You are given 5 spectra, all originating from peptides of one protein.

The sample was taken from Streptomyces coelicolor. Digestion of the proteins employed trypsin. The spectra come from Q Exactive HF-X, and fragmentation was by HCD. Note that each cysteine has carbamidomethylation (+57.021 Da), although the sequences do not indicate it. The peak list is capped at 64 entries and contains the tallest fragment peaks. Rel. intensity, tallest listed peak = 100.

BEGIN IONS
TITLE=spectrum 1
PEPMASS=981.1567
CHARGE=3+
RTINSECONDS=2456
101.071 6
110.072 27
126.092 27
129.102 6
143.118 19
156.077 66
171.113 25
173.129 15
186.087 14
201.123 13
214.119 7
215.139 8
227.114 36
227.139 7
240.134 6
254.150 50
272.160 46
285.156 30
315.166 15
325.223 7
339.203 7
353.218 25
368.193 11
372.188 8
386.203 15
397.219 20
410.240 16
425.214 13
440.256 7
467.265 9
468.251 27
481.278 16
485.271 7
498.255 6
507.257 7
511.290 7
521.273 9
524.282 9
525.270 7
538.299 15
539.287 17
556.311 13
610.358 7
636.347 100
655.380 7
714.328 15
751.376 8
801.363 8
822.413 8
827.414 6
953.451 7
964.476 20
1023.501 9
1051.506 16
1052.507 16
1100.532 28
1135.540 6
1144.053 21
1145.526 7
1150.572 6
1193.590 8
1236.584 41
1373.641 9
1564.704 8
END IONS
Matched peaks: 636.347: y6; 156.077: y1; 254.150: b3-H2O; 272.160: b3; 1236.584: y11; 227.114: y2; 285.156: internal VNA; 1100.532: y20^2+; 110.072: imm H; 468.251: y4; 126.092: imm K(ac)-NH3; 353.218: b4-H2O; 171.113: b2; 1144.053: y21^2+; 397.219: y3; 143.118: a2; 539.287: y5; 410.240: internal PAAK[+42.0106]; 481.278: internal PAAK[+42.0106]A; 538.299: b6-H2O; 173.129: internal TV-CO; 386.203: internal TVNA; 315.166: internal TVN; 186.087: internal NA; 201.123: internal TV; 556.311: b6; 1023.501: y18^2+; 1373.641: y12; 467.265: b5-H2O; 751.376: y7; 822.413: y8; 1193.590: y22^2+; 215.139: internal IT; 372.188: internal NAVS; 214.119: internal VN; 655.380: b7; 953.451: y9; 485.271: b5; 498.255: internal PGTIE; 1135.540: y21-NH3^2+; 240.134: internal PAA
Top hit: GITVNAVSPGTIETDIHPWMADPAAK[+42.0106]AH
How sure: 99%

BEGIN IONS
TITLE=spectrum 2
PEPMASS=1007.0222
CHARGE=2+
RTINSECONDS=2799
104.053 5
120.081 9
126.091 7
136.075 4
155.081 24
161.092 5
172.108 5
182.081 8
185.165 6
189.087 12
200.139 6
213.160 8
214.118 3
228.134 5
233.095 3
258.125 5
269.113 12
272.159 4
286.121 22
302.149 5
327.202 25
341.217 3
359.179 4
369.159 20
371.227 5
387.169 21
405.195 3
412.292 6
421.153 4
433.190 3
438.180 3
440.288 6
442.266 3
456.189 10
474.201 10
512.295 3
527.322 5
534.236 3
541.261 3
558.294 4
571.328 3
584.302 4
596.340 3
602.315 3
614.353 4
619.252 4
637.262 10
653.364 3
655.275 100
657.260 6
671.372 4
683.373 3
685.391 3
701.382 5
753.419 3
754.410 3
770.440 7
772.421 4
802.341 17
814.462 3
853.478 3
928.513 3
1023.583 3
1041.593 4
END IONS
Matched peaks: 655.275: y6; 327.202: b3; 155.081: internal PG; 286.121: internal PGM; 387.169: internal PGMT; 802.341: y7; 189.087: internal TS; 269.113: y2; 637.262: y6-H2O; 474.201: internal PGMTS; 120.081: imm F; 182.081: y1; 213.160: b2; 126.091: imm K(ac)-NH3; 770.440: b8; 185.165: a2; 412.292: a4; 200.139: internal NI-CO; 440.288: b4; 371.227: internal VTK[+42.0106]; 228.134: internal NI; 104.053: imm M; 161.092: internal TS-CO; 302.149: internal FPG; 527.322: b5; 272.159: internal TK[+42.0106]; 136.075: imm Y; 671.372: b7; 614.353: b6; 1041.593: b10; 442.266: internal TK[+42.0106]VA; 1023.583: b10-H2O; 596.340: b6-H2O; 214.118: internal VN; 433.190: internal FPGM; 233.095: internal MT; 341.217: internal K[+42.0106]VA; 512.295: b10-H2O^2+; 853.478: b9-H2O; 653.364: b7-H2O; 753.419: b8-NH3
Top hit: IVNISSGVTK[+42.0106]VAFPGMTSY
How sure: 99%

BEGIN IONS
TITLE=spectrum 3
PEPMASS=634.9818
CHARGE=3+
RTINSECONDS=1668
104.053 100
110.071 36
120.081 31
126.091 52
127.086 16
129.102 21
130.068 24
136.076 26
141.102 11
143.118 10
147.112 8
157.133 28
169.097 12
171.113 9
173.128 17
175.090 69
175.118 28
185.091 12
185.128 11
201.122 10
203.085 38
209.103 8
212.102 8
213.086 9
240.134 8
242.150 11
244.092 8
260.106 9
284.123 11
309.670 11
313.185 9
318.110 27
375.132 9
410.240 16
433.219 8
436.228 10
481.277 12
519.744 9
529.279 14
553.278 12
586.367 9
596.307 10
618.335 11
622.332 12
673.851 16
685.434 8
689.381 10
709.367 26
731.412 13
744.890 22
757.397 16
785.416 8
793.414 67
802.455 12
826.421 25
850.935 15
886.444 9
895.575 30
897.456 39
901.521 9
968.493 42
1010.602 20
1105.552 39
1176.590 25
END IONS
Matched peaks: 104.053: imm M; 175.090: a2; 793.414: y15^2+; 126.091: imm K(ac)-NH3; 968.493: y9; 897.456: y8; 1105.552: y10; 203.085: b2; 110.071: imm H; 120.081: imm F; 175.118: y1; 318.110: b3; 709.367: y13^2+; 826.421: y7; 1176.590: y11; 744.890: y14^2+; 410.240: internal PAAK[+42.0106]; 673.851: y12^2+; 850.935: y16^2+; 529.279: y15^3+; 185.091: internal DP-CO; 622.332: y5; 481.277: internal PAAK[+42.0106]A; 553.278: y10^2+; 169.097: internal PA; 242.150: internal AK[+42.0106]; 284.123: internal ADP; 141.102: internal PA-CO; 618.335: internal PAAK[+42.0106]AH; 143.118: imm K(ac); 436.228: y3; 313.185: internal AAK[+42.0106]; 886.444: y17^2+; 213.086: internal DP; 209.103: internal AH; 240.134: internal PAA
Top hit: MADPAAK[+42.0106]AHAAGFSVFNR
How sure: 99%

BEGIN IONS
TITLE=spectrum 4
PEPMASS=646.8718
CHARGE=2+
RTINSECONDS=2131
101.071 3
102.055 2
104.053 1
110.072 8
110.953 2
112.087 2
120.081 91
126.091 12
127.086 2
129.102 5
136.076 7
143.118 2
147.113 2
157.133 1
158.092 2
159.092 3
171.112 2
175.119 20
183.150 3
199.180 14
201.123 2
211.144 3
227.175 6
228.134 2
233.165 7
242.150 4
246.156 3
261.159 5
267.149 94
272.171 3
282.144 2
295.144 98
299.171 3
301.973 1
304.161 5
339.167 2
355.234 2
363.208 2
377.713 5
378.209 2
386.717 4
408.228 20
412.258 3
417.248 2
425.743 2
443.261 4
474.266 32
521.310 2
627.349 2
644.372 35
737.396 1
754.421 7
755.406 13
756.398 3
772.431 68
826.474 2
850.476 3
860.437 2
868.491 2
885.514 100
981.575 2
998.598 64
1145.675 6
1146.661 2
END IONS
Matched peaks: 885.514: y7; 295.144: b2; 267.149: a2; 120.081: imm F; 772.431: y6; 998.598: y8; 644.372: y5; 474.266: y4; 408.228: b3; 175.119: y1; 199.180: internal II-CO; 755.406: y6-NH3; 126.091: imm K(ac)-NH3; 754.421: y6-H2O; 233.165: internal FI-CO; 1145.675: y9; 227.175: internal II; 261.159: internal FI; 304.161: y2; 377.713: y6-H2O^2+; 242.150: internal IQ; 443.261: y7^2+; 386.717: y6^2+; 101.071: imm Q; 412.258: internal IQK[+42.0106]; 299.171: internal QK[+42.0106]; 981.575: y8-NH3; 417.248: y3; 355.234: internal IIQ; 627.349: y5-NH3; 102.055: imm E; 171.112: internal GL; 868.491: y7-NH3; 143.118: imm K(ac); 228.134: internal K[+42.0106]G; 158.092: y1-NH3; 112.087: imm R-NH3; 378.209: y6-NH3^2+; 521.310: b4
Top hit: FFIIQK[+42.0106]GLER
How sure: 99%

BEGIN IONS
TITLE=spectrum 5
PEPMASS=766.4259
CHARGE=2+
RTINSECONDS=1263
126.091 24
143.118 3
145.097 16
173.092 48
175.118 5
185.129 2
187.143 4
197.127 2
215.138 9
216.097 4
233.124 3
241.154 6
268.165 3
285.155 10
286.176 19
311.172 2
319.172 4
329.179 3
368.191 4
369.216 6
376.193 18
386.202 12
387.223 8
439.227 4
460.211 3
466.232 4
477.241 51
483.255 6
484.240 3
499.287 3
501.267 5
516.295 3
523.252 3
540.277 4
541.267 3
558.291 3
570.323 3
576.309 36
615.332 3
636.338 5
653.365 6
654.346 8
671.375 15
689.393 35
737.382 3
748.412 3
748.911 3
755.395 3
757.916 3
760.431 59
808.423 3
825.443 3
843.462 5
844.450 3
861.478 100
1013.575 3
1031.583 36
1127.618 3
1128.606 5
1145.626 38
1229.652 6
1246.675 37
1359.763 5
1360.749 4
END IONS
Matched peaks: 861.478: y9; 760.431: y8; 477.241: y5; 173.092: b2; 1145.626: y11; 1246.675: y12; 1031.583: y10; 576.309: y6; 689.393: y7; 126.091: imm K(ac)-NH3; 286.176: b3; 376.193: y4; 145.097: a2; 671.375: b6; 386.202: internal TNK[+42.0106]; 285.155: internal NK[+42.0106]; 215.138: internal LT; 654.346: b6-NH3; 387.223: b4; 369.216: b4-H2O; 1229.652: y12-NH3; 483.255: b5-H2O; 653.365: b6-H2O; 1128.606: y11-NH3; 501.267: b5; 843.462: b8; 1359.763: y13; 175.118: y1; 216.097: internal TN; 368.191: internal TNK[+42.0106]-H2O; 319.172: y3; 187.143: internal LT-CO; 268.165: b3-H2O; 1013.575: y10-H2O; 460.211: y5-NH3; 516.295: y10^2+; 825.443: b8-H2O; 499.287: internal LTNK[+42.0106]; 1127.618: y11-H2O; 484.240: b5-NH3; 615.332: y12-NH3^2+; 757.916: parent-NH3^2+; 844.450: y9-NH3; 570.323: b11-NH3^2+; 755.395: b7-NH3; 329.179: internal LTN; 143.118: imm K(ac); 197.127: internal LT-H2O; 311.172: internal LTN-H2O; 185.129: internal AL
Top hit: TALTNK[+42.0106]TALVTGGSR
How sure: 99%

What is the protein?
3-oxoacyl-[acyl-carrier protein] reductase (SCO6282, Q93S07).

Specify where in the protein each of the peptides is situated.
TALTNKTALVTGGSR (11-25), FFIIQKGLER (136-145), IVNISSGVTKVAFPGMTSY (152-170), GITVNAVSPGTIETDIHPWMADPAAKAH (192-219), MADPAAKAHAAGFSVFNR (211-228).

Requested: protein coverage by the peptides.
81 of 265 residues, which is 31%.